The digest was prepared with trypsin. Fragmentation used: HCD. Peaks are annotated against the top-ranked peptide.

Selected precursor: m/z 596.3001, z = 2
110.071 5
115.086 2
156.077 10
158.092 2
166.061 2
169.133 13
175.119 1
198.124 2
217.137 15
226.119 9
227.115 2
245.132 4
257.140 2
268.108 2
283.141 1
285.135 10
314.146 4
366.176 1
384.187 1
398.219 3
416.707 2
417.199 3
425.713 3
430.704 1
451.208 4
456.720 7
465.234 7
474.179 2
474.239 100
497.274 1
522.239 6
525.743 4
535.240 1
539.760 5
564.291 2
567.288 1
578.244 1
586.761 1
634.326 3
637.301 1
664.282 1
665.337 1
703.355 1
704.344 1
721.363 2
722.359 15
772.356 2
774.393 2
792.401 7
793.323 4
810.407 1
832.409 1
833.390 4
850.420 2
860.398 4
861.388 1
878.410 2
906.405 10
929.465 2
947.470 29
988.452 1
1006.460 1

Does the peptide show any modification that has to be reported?
No, nothing to report.

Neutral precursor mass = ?
1190.586 Da. Working: subtract the proton mass 1.00728 from the m/z, then multiply by 2.

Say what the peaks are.
156.077 -> y(1), 227.115 -> y(2), 314.146 -> y(3), 451.208 -> y(4), 564.291 -> y(5), 665.337 -> y(6), 722.359 -> y(7), 850.420 -> y(8), 425.713 -> y(8)(2+), 947.470 -> y(9), 474.239 -> y(9)(2+), 539.760 -> y(10)(2+), 245.132 -> b(2), 704.344 -> y(7)-18, 832.409 -> y(8)-18, 833.390 -> y(8)-17, 416.707 -> y(8)-18(2+), 417.199 -> y(8)-17(2+), 929.465 -> y(9)-18, 465.234 -> y(9)-18(2+), 217.137 -> a(2), 198.124 -> internal-PQ-28, 226.119 -> internal-PQ, 283.141 -> internal-PQG, 384.187 -> internal-PQGT, 497.274 -> internal-PQGTI, 110.071 -> H immonium

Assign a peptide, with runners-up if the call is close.
  LMPQGTIHSAH	99%

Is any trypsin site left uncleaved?
None were missed.

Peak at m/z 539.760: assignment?
The m/z 539.760 peak is y(10)(2+), meaning the last 10 residues (MPQGTIHSAH), charge 2+.

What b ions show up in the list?
b2.